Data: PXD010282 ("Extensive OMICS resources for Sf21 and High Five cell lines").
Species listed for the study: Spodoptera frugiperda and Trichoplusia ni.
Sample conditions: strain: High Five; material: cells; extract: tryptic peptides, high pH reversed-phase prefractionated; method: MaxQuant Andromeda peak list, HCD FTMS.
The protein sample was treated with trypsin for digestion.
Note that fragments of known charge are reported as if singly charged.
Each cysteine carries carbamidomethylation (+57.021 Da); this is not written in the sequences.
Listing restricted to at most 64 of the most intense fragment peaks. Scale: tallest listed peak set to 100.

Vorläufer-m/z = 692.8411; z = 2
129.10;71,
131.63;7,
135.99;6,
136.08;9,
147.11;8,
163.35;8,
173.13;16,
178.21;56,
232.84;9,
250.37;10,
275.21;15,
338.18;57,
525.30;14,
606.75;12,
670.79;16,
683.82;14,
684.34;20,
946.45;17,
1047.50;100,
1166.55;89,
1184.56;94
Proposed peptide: SLHTEYESYKK
Confidence in the match: 0.99
Monoisotopic mass: 1383.6670 Da | Share of listed intensity explained: 76% | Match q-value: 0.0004 | Protein: Nucleoprotein TPR (LOC113495827, A0A7E5VQQ7) | Taxon: Trichoplusia ni | Measured neutral mass: 1383.668 Da | Residues the ladder does not order: S1-L2, E5-E7, S8-Y9
Fragment matches:
129.10,y1-H2O
136.08,Y immonium
147.11,y1
173.13,a2
275.21,y2
338.18,b3
525.30,y4
946.45,y7
1047.50,y8
1166.55,y9-H2O
1184.56,y9